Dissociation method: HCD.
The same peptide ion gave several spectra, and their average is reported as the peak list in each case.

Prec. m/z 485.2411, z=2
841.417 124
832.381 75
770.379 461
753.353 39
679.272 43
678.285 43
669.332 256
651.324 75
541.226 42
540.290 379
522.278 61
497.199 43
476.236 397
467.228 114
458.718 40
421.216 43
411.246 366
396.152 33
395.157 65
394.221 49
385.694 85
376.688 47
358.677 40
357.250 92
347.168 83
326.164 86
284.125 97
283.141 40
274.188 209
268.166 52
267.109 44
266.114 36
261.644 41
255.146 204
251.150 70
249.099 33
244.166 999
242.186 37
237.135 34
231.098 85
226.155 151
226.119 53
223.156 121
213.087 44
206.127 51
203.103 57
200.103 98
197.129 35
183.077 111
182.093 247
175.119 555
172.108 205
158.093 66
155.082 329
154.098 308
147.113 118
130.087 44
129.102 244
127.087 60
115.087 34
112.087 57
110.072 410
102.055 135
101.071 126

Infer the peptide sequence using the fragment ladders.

A precursor at m/z 485.2411 with charge 2+ means a neutral mass of 968.468 Da.

Reading from the C-terminal end, the y series starts at water plus a proton (19.018):
y1 175.119: +156.101 = R
y2 274.188: +99.069 = V
y3 411.246: +137.058 = H
y4 540.290: +129.044 = E
y5 669.332: +129.042 = E
y6 770.379: +101.047 = T
y7 841.417: +71.038 = A
Delta (MH+ - last y): 128.06 = Q

The peptide assignment is QATEEHVR, for which the calculated mass is 968.468 Da.

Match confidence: near certain, 99%
Identified fragments:
175.119: y1
770.379: y6
110.072: immonium H
476.236: parent-H2O^2
540.290: y4
411.246: y3
669.332: y5
182.093: b2-H2O
274.188: y2
172.108: a2
102.055: immonium E
101.071: a1
841.417: y7
183.077: b2-NH3
200.103: b2
284.125: b3-NH3
326.164: y5-H2O^2
231.098: int TE
385.694: y6^2
651.324: y5-H2O
158.093: y1-NH3
522.278: y4-H2O
112.087: immonium R-NH3
203.103: int TE-CO
394.221: y3-NH3
376.688: y6-H2O^2
267.109: int EH
213.087: int TE-H2O
497.199: int TEEH
421.216: y7^2
678.285: b6-H2O
679.272: b6-NH3
541.226: b5-H2O
261.644: y4-H2O^2
283.141: b3-H2O
753.353: y6-NH3
237.135: int HV
396.152: int EEH
249.099: int EH-H2O